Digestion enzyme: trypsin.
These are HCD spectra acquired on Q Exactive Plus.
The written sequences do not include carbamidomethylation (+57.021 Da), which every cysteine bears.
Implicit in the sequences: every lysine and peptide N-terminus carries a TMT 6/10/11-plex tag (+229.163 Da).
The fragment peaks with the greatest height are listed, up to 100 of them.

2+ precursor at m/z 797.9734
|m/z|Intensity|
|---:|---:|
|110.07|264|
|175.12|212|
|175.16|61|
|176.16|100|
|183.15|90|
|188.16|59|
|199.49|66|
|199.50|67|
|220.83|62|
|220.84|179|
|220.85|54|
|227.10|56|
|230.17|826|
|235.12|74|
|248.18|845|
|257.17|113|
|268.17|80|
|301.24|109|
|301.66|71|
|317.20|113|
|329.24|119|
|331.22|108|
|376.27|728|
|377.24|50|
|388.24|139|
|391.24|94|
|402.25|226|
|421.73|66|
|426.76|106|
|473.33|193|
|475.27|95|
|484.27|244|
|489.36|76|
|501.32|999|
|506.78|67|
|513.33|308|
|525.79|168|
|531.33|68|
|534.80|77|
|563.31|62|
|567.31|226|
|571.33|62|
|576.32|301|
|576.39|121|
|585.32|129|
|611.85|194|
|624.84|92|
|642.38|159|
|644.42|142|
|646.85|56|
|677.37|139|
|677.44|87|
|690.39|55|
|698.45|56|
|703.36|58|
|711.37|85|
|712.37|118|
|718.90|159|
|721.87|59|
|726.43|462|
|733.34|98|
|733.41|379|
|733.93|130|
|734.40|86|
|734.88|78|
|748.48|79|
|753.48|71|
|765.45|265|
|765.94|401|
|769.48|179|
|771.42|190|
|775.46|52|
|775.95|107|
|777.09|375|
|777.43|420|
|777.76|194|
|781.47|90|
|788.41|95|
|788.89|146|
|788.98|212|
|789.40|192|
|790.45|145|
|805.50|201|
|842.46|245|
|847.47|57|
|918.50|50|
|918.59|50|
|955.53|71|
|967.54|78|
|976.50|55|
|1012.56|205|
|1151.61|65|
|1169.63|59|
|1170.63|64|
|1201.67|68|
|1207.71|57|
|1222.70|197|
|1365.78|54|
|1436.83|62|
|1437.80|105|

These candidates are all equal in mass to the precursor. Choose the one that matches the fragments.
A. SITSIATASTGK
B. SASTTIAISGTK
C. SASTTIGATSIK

The answer is SASTTIGATSIK, option C. Ion types: b and y; matched: 3 for A, 10 for B and 16 for C.

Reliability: firm, 99%
Matched peaks: 230.17 intact tag, 317.20 b1, 376.27 y1, 388.24 b2, 475.27 b3, 489.36 y2, 576.32 b4, 576.39 y3, 677.37 b5, 677.44 y4, 748.48 y5, 790.45 b6, 805.50 y6, 847.47 b7, 918.50 b8, 918.59 y7, 1201.67 b11-H2O, 1207.71 y10